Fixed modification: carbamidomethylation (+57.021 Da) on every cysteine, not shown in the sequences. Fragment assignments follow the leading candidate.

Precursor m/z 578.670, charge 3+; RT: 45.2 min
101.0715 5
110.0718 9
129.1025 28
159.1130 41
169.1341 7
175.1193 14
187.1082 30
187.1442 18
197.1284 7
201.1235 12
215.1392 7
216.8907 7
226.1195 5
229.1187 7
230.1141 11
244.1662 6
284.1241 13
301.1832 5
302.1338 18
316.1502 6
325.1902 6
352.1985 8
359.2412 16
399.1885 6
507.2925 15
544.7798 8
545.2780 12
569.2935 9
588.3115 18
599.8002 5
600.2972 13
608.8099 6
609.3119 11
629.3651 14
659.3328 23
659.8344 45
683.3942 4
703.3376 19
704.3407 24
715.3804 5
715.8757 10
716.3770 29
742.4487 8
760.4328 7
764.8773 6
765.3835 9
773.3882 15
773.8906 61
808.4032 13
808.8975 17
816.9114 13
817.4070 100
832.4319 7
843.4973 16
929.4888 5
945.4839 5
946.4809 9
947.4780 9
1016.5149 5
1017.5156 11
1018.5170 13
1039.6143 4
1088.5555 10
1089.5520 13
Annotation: 244.1662: y(2) | 301.1832: y(3) | 629.3651: y(6) | 742.4487: y(7) | 843.4973: y(8) | 1039.6143: y(10) | 760.4328: y(14)^2+ | 507.2925: y(14)^3+ | 215.1392: b(2) | 352.1985: b(3) | 129.1025: y(1)-H2O | 683.3942: y(13)-NH3^2+ | 197.1284: b(2)-H2O | 187.1442: a(2) | 101.0715: immonium Q | 110.0718: immonium H
Putative peptide: TLHQSKPVTITVQGPK, fairly confident, 90%
Modified residues: none
Chemical formula: C77H132N22O23
Share of listed intensity explained: 17%
Measured neutral mass: 1732.988 Da

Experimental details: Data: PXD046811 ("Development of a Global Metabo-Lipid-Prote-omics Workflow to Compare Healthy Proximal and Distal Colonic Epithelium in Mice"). Derived from Mus musculus. The sample: genotype: wild type; health: healthy. Cleaved with trypsin. Tandem mass spectra were obtained on Q Exactive HF-X by means of HCD fragmentation.